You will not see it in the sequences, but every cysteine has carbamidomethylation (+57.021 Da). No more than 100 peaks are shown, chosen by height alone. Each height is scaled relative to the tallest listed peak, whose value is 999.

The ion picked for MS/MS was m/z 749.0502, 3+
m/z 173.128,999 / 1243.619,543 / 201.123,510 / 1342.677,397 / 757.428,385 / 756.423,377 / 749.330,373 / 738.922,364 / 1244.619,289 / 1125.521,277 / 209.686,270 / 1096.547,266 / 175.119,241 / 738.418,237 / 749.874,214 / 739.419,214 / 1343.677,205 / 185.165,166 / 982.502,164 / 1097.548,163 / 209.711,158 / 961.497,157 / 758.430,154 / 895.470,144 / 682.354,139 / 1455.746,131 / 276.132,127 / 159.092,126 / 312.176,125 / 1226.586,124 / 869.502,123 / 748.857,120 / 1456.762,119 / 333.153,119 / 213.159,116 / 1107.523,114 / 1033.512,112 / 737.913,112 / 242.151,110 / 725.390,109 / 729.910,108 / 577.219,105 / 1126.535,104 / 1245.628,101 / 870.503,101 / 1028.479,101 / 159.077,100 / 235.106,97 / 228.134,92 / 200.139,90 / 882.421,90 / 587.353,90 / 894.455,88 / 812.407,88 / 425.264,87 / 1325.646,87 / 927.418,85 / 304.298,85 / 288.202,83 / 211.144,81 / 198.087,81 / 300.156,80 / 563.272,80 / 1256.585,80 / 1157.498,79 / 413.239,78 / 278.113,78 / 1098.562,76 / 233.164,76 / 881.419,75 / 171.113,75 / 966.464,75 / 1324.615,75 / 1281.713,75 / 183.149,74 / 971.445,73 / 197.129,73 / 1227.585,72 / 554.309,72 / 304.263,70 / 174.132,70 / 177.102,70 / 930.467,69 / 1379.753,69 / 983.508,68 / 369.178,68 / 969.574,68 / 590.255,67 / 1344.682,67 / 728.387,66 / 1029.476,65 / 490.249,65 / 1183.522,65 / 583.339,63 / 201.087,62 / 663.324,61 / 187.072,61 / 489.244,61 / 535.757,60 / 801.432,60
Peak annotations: y1 +R 175.119, y2 +H 312.176, y3 +L 425.264, y4 +E 554.309, y5 +Q 682.354, y7 +NV 895.470, y8 +S 982.502, y9 +N 1096.547, y10 +F 1243.619, y11 +V 1342.677, y12 +I 1455.746, y12²⁺ 728.387, y15²⁺ +GFQ 894.455, b2 +SL 201.123, y10-NH3 1226.586, y11-NH3 1325.646, y11-NH3²⁺ 663.324, b4-H2O 369.178, a2 173.128, AGF internal 276.132, LAD internal 300.156, GFQ internal 333.153, a2+i 174.132, y8+i 983.508, y9+i 1097.548, y10-NH3+i 1227.585, y10+i 1244.619, y10+2i 1245.628, y11+i 1343.677, y11+2i 1344.682, y12+i 1456.762
Top candidate: SLADAGFQIVFNSNVQELHR - 99%
Modifications: none
Monoisotopic mass: 2244.1287 Da
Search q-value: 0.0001
Protein match: Nucleolar protein 56 (TGGT1_247470, A0A125YGZ6)
Species: Toxoplasma gondii
Observed mass: 2244.129 Da

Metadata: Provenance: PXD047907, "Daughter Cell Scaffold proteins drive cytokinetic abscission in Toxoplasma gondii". The analysed material came from Toxoplasma gondii GT1. Sample details: material: tachyzoites. Digest: trypsin. Instrument of acquisition: Q Exactive.